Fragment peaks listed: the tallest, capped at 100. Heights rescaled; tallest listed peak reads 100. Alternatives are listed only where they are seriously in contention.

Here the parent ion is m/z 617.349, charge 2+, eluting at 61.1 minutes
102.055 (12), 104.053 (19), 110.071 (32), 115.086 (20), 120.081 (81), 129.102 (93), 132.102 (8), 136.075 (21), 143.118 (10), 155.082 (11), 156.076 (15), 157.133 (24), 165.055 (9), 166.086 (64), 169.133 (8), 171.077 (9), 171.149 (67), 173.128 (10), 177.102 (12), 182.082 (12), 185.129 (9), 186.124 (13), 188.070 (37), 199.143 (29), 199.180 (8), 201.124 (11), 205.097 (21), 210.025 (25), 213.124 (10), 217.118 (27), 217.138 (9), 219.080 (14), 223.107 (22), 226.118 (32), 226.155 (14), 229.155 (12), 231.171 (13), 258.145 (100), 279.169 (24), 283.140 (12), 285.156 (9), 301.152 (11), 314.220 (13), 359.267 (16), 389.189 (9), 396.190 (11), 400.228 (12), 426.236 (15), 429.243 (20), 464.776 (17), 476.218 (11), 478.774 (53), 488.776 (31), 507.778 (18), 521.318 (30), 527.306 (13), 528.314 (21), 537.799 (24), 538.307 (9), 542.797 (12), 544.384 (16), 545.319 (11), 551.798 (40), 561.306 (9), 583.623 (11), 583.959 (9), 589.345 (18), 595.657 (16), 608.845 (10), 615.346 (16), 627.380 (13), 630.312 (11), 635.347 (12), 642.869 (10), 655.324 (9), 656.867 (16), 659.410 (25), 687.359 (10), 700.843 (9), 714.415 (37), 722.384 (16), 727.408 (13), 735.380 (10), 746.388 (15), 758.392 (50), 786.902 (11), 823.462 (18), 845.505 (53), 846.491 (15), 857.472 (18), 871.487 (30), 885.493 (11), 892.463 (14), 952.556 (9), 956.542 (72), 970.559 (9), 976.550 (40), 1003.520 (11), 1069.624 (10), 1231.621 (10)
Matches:
#1 SGIMSVN(+0.98)GKKVL | 0.99
Explained intensity: 23%; Bonds covered: 9 of 11; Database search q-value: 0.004; Observed mass: 1232.683 Da
Peak assignments:
  104.053 imm M
  132.102 y1
  231.171 y2
  258.145 b3
  301.152 internal N(+0.98)GK
  314.220 internal GKK
  359.267 y3
  389.189 b4
  429.243 internal N(+0.98)GKK
  476.218 b5
  488.776 y9^2
  542.797 b11-H2O^2
  544.384 y5
  545.319 y10^2
  551.798 b11^2
  608.845 precursor-NH3^2
  659.410 y6
  845.505 y8
  976.550 y9
  1003.520 b10

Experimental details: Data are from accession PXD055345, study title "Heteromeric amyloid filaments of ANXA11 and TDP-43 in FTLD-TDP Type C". Species: Homo sapiens. Sample details: material: prefrontal cortex, sarkosyl-insoluble filament extract; clinical group: FTLD-TDP type C; extract: sarkosyl-insoluble, chymotrypsin digest; fraction: 4. Enzyme: chymotrypsin. Mass spectrometer: Q Exactive Plus. Fragmentation method: HCD.